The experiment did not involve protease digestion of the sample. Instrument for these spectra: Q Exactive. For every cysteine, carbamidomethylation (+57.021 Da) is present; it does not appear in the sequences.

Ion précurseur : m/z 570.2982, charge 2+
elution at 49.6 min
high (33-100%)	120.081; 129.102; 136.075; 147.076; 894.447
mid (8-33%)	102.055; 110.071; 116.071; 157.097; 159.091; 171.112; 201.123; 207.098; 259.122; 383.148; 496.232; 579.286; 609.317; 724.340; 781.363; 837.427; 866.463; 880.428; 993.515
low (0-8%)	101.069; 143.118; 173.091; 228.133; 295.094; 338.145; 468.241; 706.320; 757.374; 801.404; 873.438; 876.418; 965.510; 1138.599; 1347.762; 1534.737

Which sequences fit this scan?
1. MNHLIDIGVAG, very strong

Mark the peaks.
- 147.076: y2
- 383.148: b3
- 496.232: b4
- 609.317: b5
- 724.340: b6
- 837.427: b7
- 894.447: b8
- 993.515: b9
- 228.133: y3-H2O
- 129.102: int(GV-CO)
- 143.118: int(IG-CO)
- 157.097: int(GV)
- 171.112: int(IG)
- 110.071: immonium H

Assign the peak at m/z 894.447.
Identity of m/z 894.447: b8 - the first 8 residues (MNHLIDIG), charge 1+.

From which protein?
Alpha-amylase 1 (Amy1, P00687), residues 198 to 208; the same sequence is also encoded elsewhere (other genes: 4).

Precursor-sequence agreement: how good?
The error is +1.2 ppm relative to the theoretical m/z of 570.2975.